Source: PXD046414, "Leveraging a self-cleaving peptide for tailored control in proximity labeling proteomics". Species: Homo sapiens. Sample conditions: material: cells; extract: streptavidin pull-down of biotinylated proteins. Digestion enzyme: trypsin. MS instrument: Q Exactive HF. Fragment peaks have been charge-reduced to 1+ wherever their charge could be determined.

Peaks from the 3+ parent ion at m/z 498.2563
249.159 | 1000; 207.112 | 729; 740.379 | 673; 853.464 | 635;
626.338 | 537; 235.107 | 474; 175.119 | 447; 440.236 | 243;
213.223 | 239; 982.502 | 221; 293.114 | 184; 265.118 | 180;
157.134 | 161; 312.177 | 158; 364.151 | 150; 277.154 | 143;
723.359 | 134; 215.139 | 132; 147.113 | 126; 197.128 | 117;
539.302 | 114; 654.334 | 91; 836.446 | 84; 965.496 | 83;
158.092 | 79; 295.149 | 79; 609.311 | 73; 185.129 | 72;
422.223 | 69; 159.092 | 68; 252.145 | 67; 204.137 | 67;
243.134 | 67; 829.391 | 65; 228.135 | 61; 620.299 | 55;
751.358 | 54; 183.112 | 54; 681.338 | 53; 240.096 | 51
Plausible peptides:
- YIAYELNSVQHR	0.99
Theoretical neutral mass: 1491.7470 Da; Mass error: +0.0 ppm; Explained intensity: 85%; Bond coverage: 9 of 11; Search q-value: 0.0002; Protein: Acetyl-CoA carboxylase 1 (ACACA, Q13085); Residues: 1158-1169; Taxon: Homo sapiens; Residues the ladder does not order: Y1-I2, A3-Y4
Fragment matches:
249.159 | 1000 <a2+>; 207.112 | 729 <internal-AY-CO>; 740.379 | 673 <y6+>; 853.464 | 635 <y7+>;
626.338 | 537 <y5+>; 235.107 | 474 <internal-AY>; 175.119 | 447 <y1+>; 440.236 | 243 <y3+>;
213.223 | 239 <none>; 982.502 | 221 <y8+>; 293.114 | 184 <internal-YE>; 265.118 | 180 <internal-YE-CO>;
157.134 | 161 <internal-IA-CO>; 312.177 | 158 <y2+>; 364.151 | 150 <internal-AYE>; 277.154 | 143 <b2+>;
723.359 | 134 <y6-NH3+>; 215.139 | 132 <internal-EL-CO>; 147.113 | 126 <none>; 197.128 | 117 <none>;
539.302 | 114 <y4+>; 654.334 | 91 <none>; 836.446 | 84 <y7-NH3+>; 965.496 | 83 <none>;
158.092 | 79 <y1-NH3+>; 295.149 | 79 <y2-NH3+>; 609.311 | 73 <y5-NH3+>; 185.129 | 72 <internal-IA>;
422.223 | 69 <y3-H2O+>; 159.092 | 68 <none>; 252.145 | 67 <none>; 204.137 | 67 <none>;
243.134 | 67 <internal-EL>; 829.391 | 65 <none>; 228.135 | 61 <internal-LN>; 620.299 | 55 <none>;
751.358 | 54 <none>; 183.112 | 54 <none>; 681.338 | 53 <none>; 240.096 | 51 <none>